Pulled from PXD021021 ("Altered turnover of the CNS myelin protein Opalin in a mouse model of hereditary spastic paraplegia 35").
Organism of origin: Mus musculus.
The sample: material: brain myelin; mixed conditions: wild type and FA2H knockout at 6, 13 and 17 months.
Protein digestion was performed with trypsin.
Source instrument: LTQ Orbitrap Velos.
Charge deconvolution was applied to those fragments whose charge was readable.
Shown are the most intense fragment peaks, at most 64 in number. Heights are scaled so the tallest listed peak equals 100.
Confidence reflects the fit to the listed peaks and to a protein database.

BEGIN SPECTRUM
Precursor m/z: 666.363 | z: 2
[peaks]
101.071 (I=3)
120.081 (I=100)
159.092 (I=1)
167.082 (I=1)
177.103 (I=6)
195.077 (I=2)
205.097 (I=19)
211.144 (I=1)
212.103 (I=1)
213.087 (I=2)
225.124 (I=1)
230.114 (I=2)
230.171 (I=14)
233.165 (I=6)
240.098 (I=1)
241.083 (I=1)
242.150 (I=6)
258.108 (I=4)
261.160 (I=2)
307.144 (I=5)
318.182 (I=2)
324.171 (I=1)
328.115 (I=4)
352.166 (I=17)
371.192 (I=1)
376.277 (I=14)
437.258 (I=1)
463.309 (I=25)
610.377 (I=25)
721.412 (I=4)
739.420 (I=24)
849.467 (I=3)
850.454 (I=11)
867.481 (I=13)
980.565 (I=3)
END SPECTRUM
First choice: FGFLQEFSK(tmt)
Confidence: confident
Molecular formula: C62[13C]4H95N12[15N]O16
Calculated monoisotopic mass: 1330.7124 Da
Share of listed intensity explained: 94%
Backbone bonds with an ion: 7 of 8
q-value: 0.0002
From protein: Contactin-2 (Cntn2, Q61330)
Residues: 131-139
Protein's organism: Mus musculus
Measured neutral mass: 1330.711 Da
Order not fixed by the main ion series: F1-G2
Annotation:
101.071  immonium Q
120.081  immonium F
177.103  a2
205.097  b2
230.114  int(QE-CO)
230.171  intact tag
233.165  int(FL-CO)
240.098  int(QE-H2O)
242.150  int(LQ)
258.108  int(QE)
261.160  int(FL)
318.182  int(GFL)
324.171  a3
352.166  b3
371.192  int(LQE)
376.277  y1
463.309  y2
610.377  y3
721.412  y4-H2O
739.420  y4
849.467  y5-H2O
850.454  y5-NH3
867.481  y5
980.565  y6